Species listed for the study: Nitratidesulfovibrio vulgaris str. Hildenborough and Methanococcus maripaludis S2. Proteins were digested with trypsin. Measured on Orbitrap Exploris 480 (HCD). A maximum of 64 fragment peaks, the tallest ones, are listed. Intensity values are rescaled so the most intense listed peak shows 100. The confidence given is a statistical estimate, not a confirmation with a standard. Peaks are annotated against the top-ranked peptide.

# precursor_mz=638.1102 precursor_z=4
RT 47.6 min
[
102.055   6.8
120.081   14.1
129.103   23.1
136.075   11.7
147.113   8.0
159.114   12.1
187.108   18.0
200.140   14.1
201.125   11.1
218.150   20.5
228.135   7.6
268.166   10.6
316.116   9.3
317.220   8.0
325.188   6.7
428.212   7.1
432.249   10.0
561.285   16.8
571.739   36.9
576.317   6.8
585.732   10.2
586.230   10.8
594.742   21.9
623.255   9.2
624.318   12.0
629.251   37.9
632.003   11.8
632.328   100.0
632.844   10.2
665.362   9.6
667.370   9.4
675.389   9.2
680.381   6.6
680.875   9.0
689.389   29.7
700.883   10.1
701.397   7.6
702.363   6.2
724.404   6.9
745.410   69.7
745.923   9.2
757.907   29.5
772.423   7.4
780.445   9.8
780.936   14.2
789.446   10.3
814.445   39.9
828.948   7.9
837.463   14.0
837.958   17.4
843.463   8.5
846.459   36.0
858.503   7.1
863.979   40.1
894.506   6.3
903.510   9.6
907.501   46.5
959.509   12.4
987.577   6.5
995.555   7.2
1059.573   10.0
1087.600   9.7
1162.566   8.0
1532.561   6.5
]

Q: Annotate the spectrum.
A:
147.113  y1
218.150  y2
317.220  y3
159.114  y3^2
432.249  y4
561.285  y5
632.328  y6
745.410  y7
858.503  y8
1059.573  y10
325.188  b3
987.577  b9
632.844  b11^2
689.389  b12^2
745.923  b13^2
789.446  b14^2
129.103  y1-H2O
200.140  y2-H2O
201.125  y2-NH3
680.381  b12-H2O^2
680.875  b12-NH3^2
780.445  b14-H2O^2
780.936  b14-NH3^2
837.463  b15-H2O^2
837.958  b15-NH3^2
894.506  b16-NH3^2
228.135  int(IN)
316.116  int(AED)
102.055  E immonium
136.075  Y immonium

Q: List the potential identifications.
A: NPINHIGKIYNILSNIIAEDVAK [secure, 99%]

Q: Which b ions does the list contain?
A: b3, b9, b11, b12, b13 and b14.